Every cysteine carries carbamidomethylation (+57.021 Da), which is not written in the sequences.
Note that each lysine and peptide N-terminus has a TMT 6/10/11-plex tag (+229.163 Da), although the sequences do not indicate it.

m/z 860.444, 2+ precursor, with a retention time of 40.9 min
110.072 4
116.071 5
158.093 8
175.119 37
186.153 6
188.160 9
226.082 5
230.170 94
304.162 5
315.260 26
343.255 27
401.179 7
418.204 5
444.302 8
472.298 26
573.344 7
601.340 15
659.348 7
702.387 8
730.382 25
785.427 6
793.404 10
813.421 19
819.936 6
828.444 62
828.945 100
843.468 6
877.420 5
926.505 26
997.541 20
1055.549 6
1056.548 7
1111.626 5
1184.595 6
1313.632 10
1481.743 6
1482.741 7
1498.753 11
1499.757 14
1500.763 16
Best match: IEEEM[Oxidation]LALQNER
Reliability: confident
Molecular formula: C69[13C]4H123N18[15N]O26S; Monoisotopic mass: 1718.8712 Da; Cleavages seen: 9 of 11; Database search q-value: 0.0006; Source protein: Serine/threonine-protein kinase TAO1 (Taok1, Q5F2E8); Protein positions: 849-860; Measured neutral mass: 1718.873 Da; Residues whose order the peaks leave open: L6-A7, L8-Q9
Annotation:
158.093,y1-NH3
175.119,y1
230.170,intact tag
304.162,y2
315.260,a1
343.255,b1
401.179,y3-NH3
418.204,y3
444.302,a2
472.298,b2
573.344,a3
601.340,b3
659.348,y5
702.387,a4
730.382,b4
813.421,b5-CH4SO
828.444,prec-CH4SO^2+
828.945,prec-CH4SO^2+ 13C
843.468,y7
877.420,b5
926.505,y8-CH4SO
997.541,b7-CH4SO
1055.549,y9-CH4SO
1056.548,y9-CH4SO 13C
1184.595,y10-CH4SO
1313.632,y11-CH4SO

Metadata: The specimen is from Mus musculus. The sample: strain: C57BL/6 background; material: tibialis anterior muscle; health: mixed: healthy and Duchenne muscular dystrophy models; multiplexed genotypes: wild type, mdx, mdx52 (3 mice each); fraction: IEF fraction 23. The peptides come from proteins digested with trypsin. Note that the data were acquired on Q Exactive with HCD fragmentation.